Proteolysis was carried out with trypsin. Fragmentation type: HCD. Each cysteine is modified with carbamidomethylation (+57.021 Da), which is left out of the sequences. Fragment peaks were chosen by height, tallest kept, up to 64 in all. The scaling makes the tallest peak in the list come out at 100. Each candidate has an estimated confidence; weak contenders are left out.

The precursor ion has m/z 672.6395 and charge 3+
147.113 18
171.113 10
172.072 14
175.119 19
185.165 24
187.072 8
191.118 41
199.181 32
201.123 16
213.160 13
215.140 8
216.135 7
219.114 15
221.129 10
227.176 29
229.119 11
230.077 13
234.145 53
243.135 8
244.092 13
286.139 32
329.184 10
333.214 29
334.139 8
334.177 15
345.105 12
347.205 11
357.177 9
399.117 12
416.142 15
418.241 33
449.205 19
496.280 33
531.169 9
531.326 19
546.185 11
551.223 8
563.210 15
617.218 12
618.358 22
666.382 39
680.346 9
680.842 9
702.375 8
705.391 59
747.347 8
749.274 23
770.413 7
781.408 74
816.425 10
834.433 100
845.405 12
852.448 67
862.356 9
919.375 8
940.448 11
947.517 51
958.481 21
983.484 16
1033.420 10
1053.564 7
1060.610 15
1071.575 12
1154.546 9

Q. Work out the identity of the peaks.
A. {"147.113": "y1", "234.145": "y2", "333.214": "y3", "496.280": "y4", "666.382": "y6", "781.408": "y7", "852.448": "y8", "983.484": "y9", "1154.546": "y11", "219.114": "b2", "334.139": "b3", "563.210": "b5", "749.274": "b7", "862.356": "b8", "919.375": "b9", "1033.420": "b10", "216.135": "y2-H2O", "834.433": "y8-H2O", "546.185": "b5-NH3", "617.218": "b6-NH3", "191.118": "a2", "171.113": "LG internal", "172.072": "GN internal", "187.072": "DA internal", "201.123": "DL-CO internal", "229.119": "DL internal", "230.077": "DN internal", "244.092": "ADG internal", "286.139": "DLG internal", "334.177": "GLY internal", "345.105": "DND internal", "357.177": "ADLG internal", "416.142": "DNDA internal", "449.205": "DGLY internal"}

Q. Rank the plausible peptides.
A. AFDNDADLGNMADGLYVSK, 0.99

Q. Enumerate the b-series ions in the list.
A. b2, b3, b5, b7, b8, b9 and b10.

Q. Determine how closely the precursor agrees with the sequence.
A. We calculate m/z 672.6387, so the error is +1.2 ppm.

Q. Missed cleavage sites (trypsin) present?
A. None were missed.